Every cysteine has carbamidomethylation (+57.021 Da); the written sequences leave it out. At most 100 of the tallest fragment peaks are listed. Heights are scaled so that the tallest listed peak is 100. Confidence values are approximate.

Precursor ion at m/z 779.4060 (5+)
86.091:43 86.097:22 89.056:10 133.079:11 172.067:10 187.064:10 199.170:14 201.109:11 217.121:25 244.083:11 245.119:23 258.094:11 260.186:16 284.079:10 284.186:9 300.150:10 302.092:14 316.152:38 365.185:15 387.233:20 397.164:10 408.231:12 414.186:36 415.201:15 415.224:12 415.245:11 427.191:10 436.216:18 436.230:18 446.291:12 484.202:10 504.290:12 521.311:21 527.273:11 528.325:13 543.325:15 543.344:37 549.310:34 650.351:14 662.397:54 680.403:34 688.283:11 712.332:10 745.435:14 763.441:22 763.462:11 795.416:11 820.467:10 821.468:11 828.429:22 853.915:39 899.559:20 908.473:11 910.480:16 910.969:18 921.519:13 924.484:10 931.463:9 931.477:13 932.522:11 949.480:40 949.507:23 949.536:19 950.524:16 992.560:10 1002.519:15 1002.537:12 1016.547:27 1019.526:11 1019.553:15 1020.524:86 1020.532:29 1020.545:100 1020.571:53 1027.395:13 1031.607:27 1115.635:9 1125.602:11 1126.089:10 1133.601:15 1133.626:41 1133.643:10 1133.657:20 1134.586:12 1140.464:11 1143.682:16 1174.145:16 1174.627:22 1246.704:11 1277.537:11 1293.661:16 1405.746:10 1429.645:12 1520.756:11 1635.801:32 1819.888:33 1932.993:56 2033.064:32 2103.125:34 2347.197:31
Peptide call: GLGHAILTGEALIGNEPFAVILADDLCISHDHPSVLK
Probability: 99%
Mods: only the fixed ones; Monoisotopic mass: 3892.0193 Da; Precursor error: -6.6 ppm; Intensity explained: 39%; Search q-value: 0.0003; Precursor neutral mass: 3891.994 Da; Stretches of unproven order: G1-A5, G14-E16, L26-I28, S29-D31, S34-K37
Peaks accounted for: 86.097 = immonium L/I, 436.230 = b5, 446.291 = y4, 543.344 = y5, 549.310 = b6, 662.397 = b7, 680.403 = y6, 745.435 = b8-18, 763.441 = b8, 820.467 = b9, 853.915 = y15^2, 921.519 = a10, 931.477 = b19^2, 949.507 = b10, 1002.519 = y9-17, 1002.537 = b11-18, 1016.547 = y18^2, 1019.526 = y9, 1020.545 = b11, 1115.635 = b12-18, 1125.602 = y20^2, 1133.626 = b12, 1246.704 = b13, 1405.746 = y12, 1520.756 = y13, 1635.801 = y14, 1819.888 = y16, 1932.993 = y17, 2103.125 = y19, 2347.197 = y21

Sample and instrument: Conditions of this sample: organism: Helicobacter pylori. enzyme=trypsin.